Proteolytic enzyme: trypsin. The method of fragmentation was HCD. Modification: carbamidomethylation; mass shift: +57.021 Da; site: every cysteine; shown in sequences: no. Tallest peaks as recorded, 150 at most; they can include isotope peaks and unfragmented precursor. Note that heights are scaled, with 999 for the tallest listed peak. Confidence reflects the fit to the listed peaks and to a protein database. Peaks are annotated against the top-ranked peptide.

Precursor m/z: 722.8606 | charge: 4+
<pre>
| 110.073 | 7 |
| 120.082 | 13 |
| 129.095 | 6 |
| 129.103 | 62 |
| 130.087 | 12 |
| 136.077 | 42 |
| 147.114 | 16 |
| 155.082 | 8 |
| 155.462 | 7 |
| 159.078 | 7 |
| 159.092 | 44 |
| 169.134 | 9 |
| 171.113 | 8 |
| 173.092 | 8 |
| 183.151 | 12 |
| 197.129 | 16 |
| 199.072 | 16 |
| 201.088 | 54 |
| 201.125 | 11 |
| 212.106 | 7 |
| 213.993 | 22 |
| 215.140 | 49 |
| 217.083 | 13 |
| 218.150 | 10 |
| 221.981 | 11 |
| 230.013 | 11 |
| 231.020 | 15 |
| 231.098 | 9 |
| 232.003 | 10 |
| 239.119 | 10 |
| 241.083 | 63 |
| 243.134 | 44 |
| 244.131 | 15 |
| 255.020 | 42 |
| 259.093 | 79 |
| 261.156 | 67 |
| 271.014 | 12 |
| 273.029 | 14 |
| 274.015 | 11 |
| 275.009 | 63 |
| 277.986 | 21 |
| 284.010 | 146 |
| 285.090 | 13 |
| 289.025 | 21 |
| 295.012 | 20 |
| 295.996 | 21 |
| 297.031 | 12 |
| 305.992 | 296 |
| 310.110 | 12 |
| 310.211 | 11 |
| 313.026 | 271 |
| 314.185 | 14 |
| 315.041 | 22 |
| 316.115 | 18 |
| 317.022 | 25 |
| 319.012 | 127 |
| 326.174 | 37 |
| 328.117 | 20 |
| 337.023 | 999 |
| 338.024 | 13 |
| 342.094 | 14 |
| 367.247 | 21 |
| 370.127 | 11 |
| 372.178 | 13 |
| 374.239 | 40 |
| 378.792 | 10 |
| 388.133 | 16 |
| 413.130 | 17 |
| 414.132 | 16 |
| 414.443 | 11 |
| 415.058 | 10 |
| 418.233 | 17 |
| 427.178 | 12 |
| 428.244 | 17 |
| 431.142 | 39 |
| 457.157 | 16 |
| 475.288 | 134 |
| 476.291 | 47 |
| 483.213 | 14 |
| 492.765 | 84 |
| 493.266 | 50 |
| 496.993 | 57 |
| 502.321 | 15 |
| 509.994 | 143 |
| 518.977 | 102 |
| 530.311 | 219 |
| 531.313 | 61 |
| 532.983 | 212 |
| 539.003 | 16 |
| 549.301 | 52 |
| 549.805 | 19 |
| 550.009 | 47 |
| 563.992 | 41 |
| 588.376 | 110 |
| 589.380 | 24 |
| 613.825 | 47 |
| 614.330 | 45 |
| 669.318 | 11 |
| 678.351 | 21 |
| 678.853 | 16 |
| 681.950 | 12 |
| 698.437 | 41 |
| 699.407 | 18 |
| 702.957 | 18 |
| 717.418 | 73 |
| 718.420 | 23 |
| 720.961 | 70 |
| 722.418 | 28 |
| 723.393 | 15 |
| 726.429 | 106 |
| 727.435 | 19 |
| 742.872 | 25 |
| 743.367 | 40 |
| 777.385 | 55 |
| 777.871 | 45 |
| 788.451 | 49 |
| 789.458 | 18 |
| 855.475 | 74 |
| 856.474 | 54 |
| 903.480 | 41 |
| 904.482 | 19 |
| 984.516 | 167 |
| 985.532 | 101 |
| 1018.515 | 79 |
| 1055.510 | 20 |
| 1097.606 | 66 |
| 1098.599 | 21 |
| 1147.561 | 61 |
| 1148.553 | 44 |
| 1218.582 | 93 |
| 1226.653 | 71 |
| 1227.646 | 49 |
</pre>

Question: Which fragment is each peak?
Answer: 129.103: y1-H2O | 130.087: y1-NH3 | 136.077: immonium Y | 147.114: y1 | 244.131: y2-NH3 | 261.156: y2 | 314.185: b5++ | 316.115: internal AED | 326.174: internal PVE | 367.247: b3 | 372.178: internal EEL | 374.239: y3 | 428.244: b7++ | 431.142: internal AEDD | 475.288: y4 | 476.291: y4 isotope | 492.765: b8++ | 493.266: b8++ isotope | 530.311: b4 | 531.313: b4 isotope | 549.301: b9++ | 549.805: b9++ isotope | 588.376: y5 | 589.380: y5 isotope | 613.825: b10++ | 614.330: b10++ isotope | 678.351: b11++ | 678.853: b11++ isotope | 698.437: a6 | 699.407: y6-H2O | 717.418: y6 | 718.420: y6 isotope | 726.429: b6 | 727.435: b6 isotope | 742.872: b12++ | 743.367: b12++ isotope | 777.385: b13-H2O++ | 777.871: b13-NH3++ | 788.451: y7 | 789.458: y7 isotope | 855.475: b7 | 856.474: b7 isotope | 903.480: y8 | 904.482: y8 isotope | 984.516: b8 | 1018.515: y9 | 1097.606: b9 | 1147.561: y10 | 1218.582: y11 | 1226.653: b10 | 1227.646: b10 isotope

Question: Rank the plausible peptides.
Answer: RPIYPVEELEEESVAEDDAELTLNK (confidence 0.99)